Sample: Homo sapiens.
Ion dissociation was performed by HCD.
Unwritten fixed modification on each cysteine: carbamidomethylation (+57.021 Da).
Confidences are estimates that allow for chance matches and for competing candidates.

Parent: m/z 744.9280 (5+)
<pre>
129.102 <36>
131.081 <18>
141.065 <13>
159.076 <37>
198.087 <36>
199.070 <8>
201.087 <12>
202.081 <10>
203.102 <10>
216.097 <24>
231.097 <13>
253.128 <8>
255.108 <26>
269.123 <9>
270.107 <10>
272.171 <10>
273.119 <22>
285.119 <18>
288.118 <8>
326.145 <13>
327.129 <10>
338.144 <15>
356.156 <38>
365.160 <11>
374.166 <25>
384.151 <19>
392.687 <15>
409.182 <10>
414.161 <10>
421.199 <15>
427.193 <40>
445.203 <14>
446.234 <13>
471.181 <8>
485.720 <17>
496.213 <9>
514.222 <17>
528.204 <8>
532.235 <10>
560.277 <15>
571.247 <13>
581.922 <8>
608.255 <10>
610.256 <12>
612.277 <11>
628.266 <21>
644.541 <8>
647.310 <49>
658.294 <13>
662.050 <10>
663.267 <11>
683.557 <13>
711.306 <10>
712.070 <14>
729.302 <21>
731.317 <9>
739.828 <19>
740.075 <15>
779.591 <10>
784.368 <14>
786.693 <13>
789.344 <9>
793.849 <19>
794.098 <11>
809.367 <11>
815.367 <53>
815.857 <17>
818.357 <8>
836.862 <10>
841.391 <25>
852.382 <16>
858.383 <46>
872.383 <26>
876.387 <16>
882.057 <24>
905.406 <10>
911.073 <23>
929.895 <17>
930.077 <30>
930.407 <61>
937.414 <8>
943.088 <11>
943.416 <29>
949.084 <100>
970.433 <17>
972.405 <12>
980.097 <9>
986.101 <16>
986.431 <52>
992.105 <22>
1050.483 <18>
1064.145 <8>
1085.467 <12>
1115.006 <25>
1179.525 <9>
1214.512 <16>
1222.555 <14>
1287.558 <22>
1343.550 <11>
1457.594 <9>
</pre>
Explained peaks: 272.171 [y2 +PR]; 446.234 [y4 +SS]; 560.277 [y5 +N]; 647.310 [y6 +S]; 784.368 [y7 +H]; 392.687 [y7++]; 841.391 [y8 +G]; 421.199 [y8++]; 970.433 [y9 +E]; 485.720 [y9++]; 1085.467 [y10 +D]; 1214.512 [y11 +E]; 1343.550 [y12 +E]; 1457.594 [y13 +N]; 729.302 [y13++]; 836.862 [y15++ +SK]; 872.383 [y16++ +A]; 581.922 [y16+++]; 929.895 [y17++ +D]; 986.431 [y18++ +I]; 1050.483 [y19++ +K]; 1222.555 [y23++]; 815.367 [y23+++]; 858.383 [y24+++ +E]; 882.057 [y25+++ +A]; 911.073 [y26+++ +S]; 930.077 [y27+++ +G]; 949.084 [y28+++ +G]; 992.105 [y29+++ +E]; 159.076 [b2 +TG]; 216.097 [b3 +G]; 273.119 [b4 +G]; 374.166 [b5 +T]; 445.203 [b6 +A]; 532.235 [b7 +S]; 663.267 [y12-H2O++]; 141.065 [b2-H2O]; 198.087 [b3-H2O]; 255.108 [b4-H2O]; 356.156 [b5-H2O]; 427.193 [b6-H2O]; 514.222 [b7-H2O]; 571.247 [b8-H2O]; 628.266 [b9-H2O]; 972.405 [b13-H2O]; 131.081 [a2]; 201.087 [internal AE]; 202.081 [internal SN]; 203.102 [internal TE-CO]; 231.097 [internal TE]; 270.107 [internal GTE-H2O]; 288.118 [internal GTE]; 930.407 [y27+++ isotope]
Possible identities:
1. TGGGTASGGTEGGSAESEGAKIDASKNEEDEGHSNSSPR - 0.99
Modifications: none | Calculated monoisotopic mass: 3719.6015 Da | Mass error: +0.6 ppm | Explained intensity: 66% | Cleavages seen: 29 of 38 | Species: Homo sapiens | Order not shown by the fragments: T1-G2, G8-T10, S17-A20, S25-K26, P38-R39